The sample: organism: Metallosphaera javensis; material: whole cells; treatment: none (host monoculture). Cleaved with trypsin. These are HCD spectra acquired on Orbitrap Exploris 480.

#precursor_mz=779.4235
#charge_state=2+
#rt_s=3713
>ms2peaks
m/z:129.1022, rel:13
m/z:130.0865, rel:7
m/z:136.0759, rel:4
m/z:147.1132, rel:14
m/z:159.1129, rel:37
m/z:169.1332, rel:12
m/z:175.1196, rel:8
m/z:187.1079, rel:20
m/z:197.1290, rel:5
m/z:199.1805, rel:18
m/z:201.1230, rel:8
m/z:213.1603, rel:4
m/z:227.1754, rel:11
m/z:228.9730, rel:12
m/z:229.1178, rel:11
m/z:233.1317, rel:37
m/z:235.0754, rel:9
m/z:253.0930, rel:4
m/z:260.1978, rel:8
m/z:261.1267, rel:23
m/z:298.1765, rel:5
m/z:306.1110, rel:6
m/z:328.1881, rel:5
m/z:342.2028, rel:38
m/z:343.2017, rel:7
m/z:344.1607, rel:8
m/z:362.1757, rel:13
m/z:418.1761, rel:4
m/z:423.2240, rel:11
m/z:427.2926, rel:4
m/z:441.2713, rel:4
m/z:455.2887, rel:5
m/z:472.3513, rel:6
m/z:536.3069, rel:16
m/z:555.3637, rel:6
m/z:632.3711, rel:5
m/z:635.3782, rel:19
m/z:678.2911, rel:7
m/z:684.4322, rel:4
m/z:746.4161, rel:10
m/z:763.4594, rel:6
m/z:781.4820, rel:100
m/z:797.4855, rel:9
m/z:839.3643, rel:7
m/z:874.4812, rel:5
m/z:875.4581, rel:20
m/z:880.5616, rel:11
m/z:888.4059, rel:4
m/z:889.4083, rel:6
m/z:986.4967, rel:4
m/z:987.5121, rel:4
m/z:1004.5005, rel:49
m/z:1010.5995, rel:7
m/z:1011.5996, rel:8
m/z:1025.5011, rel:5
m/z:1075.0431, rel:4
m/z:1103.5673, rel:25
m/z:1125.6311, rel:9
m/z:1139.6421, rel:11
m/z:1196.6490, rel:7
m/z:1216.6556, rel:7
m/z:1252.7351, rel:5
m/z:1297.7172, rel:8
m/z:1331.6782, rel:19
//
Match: M(ox)ITANMVPPDLLVK [98%]
Mods: oxidation on M1; Chemical formula: C69H120N16O20S2; Mass error: +1.2 ppm; Intensity explained: 43%; Cleavages seen: 9 of 13; Precursor neutral mass: 1556.832 Da; Order taken from the database: M1-I2, P9-D10, L11-V13
Identified fragments: {"147.11": "y1", "472.35": "y4", "684.43": "y6", "781.48": "y7", "880.56": "y8", "1011.60": "y9", "1125.63": "y10", "1297.72": "y12", "261.13": "b2", "362.18": "b3", "678.29": "b6", "129.10": "y1-H2O", "130.09": "y1-NH3", "763.46": "y7-H2O", "197.13": "b2-CH4SO", "298.18": "b3-CH4SO", "344.16": "b3-H2O", "233.13": "a2", "418.18": "internal TANM", "423.22": "internal PPDL", "441.27": "internal DLLV", "536.31": "internal PPDLL", "635.38": "internal PPDLLV"}
Looks chimeric with: LLDLVEENSGLTVR/2 at m/z 779.43, with y1 175.12, b2 227.18, b3 342.20, b4 455.29, y6 632.37, y7 746.42, y8 875.46, y9 1004.50, y10 1103.57, y11 1216.66, y12 1331.68